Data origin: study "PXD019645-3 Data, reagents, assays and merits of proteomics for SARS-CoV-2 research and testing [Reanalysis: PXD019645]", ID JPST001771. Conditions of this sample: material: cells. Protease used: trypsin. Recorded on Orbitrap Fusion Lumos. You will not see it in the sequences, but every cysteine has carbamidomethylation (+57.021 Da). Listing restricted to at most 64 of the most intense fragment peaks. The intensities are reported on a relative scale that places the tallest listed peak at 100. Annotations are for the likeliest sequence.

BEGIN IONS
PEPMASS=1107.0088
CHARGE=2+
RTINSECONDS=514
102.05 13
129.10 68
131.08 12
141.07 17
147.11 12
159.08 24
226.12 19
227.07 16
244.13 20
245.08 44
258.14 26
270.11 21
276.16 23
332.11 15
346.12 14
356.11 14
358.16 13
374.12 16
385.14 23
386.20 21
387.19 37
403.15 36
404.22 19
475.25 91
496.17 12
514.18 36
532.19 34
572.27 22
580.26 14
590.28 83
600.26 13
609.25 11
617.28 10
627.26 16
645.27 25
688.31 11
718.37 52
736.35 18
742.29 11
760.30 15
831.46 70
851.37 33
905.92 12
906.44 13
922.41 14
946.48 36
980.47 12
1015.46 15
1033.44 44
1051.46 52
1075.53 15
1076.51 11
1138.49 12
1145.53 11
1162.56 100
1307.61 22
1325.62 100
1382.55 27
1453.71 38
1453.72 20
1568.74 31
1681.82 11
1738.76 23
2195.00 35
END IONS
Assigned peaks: 147.11 y1 | 276.16 y2 | 404.22 y3 | 475.25 y4 | 590.28 y5 | 718.37 y6 | 831.46 y7 | 946.48 y8 | 1075.53 y9 | 1162.56 y10 | 1325.62 y11 | 1453.72 y12 | 1568.74 y13 | 1681.82 y14 | 159.08 b2 | 403.15 b4 | 532.19 b5 | 645.27 b6 | 760.30 b7 | 1051.46 b9 | 1138.49 b10 | 1382.55 b12 | 1738.76 b15 | 129.10 y1-18 | 258.14 y2-18 | 386.20 y3-18 | 387.19 y3-17 | 572.27 y5-18 | 1145.53 y10-17 | 1307.61 y11-18 | 141.07 b2-18 | 270.11 b3-18 | 385.14 b4-18 | 514.18 b5-18 | 627.26 b6-18 | 742.29 b7-18 | 1033.44 b9-18 | 131.08 a2 | 617.28 a6 | 227.07 ED-18 internal | 244.13 DK internal | 245.08 ED internal | 332.11 SED internal | 346.12 TED internal | 356.11 EDE-18 internal | 358.16 DEL internal | 374.12 EDE internal | 102.05 Imm-E
Peptide call: GTEDELDKYSEDLKDAQEK
Est. probability: 0.99
Close rivals: n/a
Precursor error: +0.5 ppm; Matched intensity: 84%; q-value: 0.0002; Precursor neutral mass: 2212.003 Da; Order not shown by the fragments: G1-T2, E3-D4